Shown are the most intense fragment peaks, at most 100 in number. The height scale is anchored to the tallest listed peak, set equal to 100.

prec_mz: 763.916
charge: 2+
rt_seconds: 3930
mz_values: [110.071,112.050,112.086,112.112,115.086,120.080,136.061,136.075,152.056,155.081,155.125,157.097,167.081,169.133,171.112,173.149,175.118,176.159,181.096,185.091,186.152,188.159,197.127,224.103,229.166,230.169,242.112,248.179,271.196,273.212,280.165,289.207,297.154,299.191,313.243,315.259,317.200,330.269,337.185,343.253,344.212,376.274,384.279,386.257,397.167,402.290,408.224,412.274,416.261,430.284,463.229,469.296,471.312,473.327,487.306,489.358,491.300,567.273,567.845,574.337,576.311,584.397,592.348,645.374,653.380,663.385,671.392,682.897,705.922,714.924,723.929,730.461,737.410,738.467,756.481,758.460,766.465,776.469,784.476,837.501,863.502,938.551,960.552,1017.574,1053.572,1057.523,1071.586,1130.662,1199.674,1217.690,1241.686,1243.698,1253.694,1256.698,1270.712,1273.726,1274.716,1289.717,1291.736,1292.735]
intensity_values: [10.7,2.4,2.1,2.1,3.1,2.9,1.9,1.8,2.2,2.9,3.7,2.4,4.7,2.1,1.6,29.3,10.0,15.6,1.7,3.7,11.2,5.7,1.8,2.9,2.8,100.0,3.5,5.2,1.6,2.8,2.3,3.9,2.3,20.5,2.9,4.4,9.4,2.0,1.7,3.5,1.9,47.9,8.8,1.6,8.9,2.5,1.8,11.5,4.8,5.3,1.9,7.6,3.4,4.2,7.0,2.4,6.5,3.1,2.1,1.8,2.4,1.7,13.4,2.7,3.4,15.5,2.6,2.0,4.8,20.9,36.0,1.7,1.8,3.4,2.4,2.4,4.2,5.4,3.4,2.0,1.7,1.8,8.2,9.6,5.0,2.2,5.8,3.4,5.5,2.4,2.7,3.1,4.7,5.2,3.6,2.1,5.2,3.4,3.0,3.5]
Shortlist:
- [TMT6plex]-S[Phospho]LGPSLATDK[TMT6plex] (0.99)
Mods: a TMT 6/10/11-plex tag on the N-terminus, phosphorylation on S1 and a TMT 6/10/11-plex tag on K10
Formula: C58[13C]8H114N13[15N]2O23P
Calculated monoisotopic mass: 1525.8159 Da
Backbone bonds with an ion: 9 of 9
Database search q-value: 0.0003
From protein: Thioredoxin-related transmembrane protein 1 (TMX1, Q9H3N1)
Residues: 270-279
Observed mass: 1525.817 Da
Stretches of unproven order: none
Ions assigned: intact tag 230.169, y1 376.274, precursor-H3PO4²⁺ 714.924, y4 663.385, y3 592.348, b2-H3PO4 412.274, y8 1017.574, b1 397.167, y7 960.552, b3-H3PO4 469.296, y2 491.300, y5 776.469, b9-H3PO4 1053.572, b6-H3PO4 766.465, int(GPS) 242.112, y9 1130.662, b5-H3PO4 653.380, b3 567.273, int(GPS-H2O) 224.103, y4-H2O 645.374, y5-H2O 758.460, b7-H3PO4 837.501, y3-H2O 574.337, b8-H3PO4 938.551, y6 863.502

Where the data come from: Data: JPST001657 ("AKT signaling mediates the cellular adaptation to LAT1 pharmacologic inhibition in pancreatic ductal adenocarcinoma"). The material is from Homo sapiens. Digestion was done with trypsin. MS/MS acquired on Q Exactive.